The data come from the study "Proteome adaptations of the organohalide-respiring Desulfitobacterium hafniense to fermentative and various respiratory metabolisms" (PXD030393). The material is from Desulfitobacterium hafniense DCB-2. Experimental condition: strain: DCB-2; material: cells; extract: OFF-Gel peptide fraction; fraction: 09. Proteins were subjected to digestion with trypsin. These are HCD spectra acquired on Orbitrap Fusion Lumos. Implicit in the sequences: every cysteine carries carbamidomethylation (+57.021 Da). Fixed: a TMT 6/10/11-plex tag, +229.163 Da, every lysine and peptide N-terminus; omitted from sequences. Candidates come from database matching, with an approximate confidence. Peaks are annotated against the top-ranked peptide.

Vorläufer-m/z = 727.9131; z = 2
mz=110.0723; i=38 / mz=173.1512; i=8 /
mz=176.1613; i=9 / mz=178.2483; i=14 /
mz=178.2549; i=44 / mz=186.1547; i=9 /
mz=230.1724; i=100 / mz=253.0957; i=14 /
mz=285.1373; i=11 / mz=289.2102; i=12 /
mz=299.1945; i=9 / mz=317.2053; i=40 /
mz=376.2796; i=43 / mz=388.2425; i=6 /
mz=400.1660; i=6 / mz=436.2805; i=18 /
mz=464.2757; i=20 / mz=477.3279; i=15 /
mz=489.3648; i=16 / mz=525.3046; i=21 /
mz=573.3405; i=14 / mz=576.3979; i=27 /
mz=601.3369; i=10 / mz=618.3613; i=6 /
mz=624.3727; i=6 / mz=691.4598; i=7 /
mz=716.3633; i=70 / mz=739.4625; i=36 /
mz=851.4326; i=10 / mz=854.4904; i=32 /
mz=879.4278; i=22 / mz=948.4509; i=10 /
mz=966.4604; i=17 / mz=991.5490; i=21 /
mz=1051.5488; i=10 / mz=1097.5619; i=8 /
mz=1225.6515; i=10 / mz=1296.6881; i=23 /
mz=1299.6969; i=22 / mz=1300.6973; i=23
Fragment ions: 376.28 y1, 489.36 y2, 576.40 y3, 739.46 y4, 854.49 y5, 991.55 y6, 317.21 b1, 464.28 b2, 601.34 b3, 716.36 b4, 879.43 b5, 966.46 b6, 948.45 b6-H2O, 289.21 a1, 436.28 a2, 573.34 a3, 851.43 a5, 253.10 HD internal, 285.14 FH internal, 400.17 FHD internal, 110.07 immonium H, 230.17 whole tag
Candidate peptides:
* SFHDYSIK (99%)
Modified residues: only the fixed ones | Elemental formula: C62[13C]8H105N13[15N]2O18 | Calculated mass: 1453.7971 Da | Mass error: +10.0 ppm | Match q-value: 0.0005 | Source protein: ATP-dependent endonuclease of the OLD family-like protein (Dhaf_0640, B8FV59) | Species: Desulfitobacterium hafniense | Precursor neutral mass: 1453.812 Da